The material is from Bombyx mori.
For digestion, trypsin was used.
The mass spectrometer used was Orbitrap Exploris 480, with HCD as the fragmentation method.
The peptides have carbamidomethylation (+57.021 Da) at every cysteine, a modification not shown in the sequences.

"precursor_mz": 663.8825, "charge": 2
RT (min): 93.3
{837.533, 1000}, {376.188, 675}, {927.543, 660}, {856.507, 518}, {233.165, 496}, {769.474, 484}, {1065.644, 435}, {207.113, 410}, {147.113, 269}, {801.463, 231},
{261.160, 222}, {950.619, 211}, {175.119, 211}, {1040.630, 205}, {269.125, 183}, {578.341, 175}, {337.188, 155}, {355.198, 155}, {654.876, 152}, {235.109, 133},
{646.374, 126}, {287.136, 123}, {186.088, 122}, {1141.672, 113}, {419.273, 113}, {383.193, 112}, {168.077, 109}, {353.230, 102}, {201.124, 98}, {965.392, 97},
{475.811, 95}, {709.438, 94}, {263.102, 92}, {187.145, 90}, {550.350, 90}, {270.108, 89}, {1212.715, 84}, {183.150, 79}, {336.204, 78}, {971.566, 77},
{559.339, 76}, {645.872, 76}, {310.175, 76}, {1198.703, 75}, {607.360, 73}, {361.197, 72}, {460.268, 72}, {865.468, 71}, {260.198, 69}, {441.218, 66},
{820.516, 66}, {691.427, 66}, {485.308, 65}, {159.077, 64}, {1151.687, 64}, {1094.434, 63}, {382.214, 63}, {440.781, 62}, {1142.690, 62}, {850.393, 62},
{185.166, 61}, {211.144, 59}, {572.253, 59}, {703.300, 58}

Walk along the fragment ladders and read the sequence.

Precursor: m/z 663.8825; charge: 2+; neutral mass: 1325.750 Da.

From a start of water plus a proton (19.018), the y ions read from the C-terminal end:
y1 175.119: +156.101 = R
y2 361.197: +186.078 = W
y3 460.268: +99.071 = V
y4 559.339: +99.071 = V
y6 769.474: +210.135 = a gap consistent with L/I + P
y7 856.507: +87.033 = S
y8 927.543: +71.036 = A
y9 1040.630: +113.087 = L/I
y10 1141.672: +101.042 = T
y11 1198.703: +57.031 = G
Step from the last y ion to MH+: 128.05 = Q

b series | from N-terminus | start H+ (1.007):
b2 186.088: +185.081 = a gap consistent with A + N, or G + Q
b3 287.136: +101.048 = T

Combined: QGTLAS[gap 210.135]VVWR. These steps give only the mass of each gap. L stands for leucine or isoleucine, which have the same mass.

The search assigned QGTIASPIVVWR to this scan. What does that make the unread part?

210.135: PI, 210.137 by calculation
Its calculated mass is 1325.746 Da, and the precursor gives 1325.750.

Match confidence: near certain, 99%
Identified fragments:
175.12,y1
361.20,y2
460.27,y3
559.34,y4
769.47,y6
856.51,y7
927.54,y8
1040.63,y9
1141.67,y10
1198.70,y11
186.09,b2
287.14,b3
168.08,b2-H2O
269.13,b3-H2O
270.11,b3-NH3
382.21,b4-H2O
383.19,b4-NH3
654.88,precursor-H2O++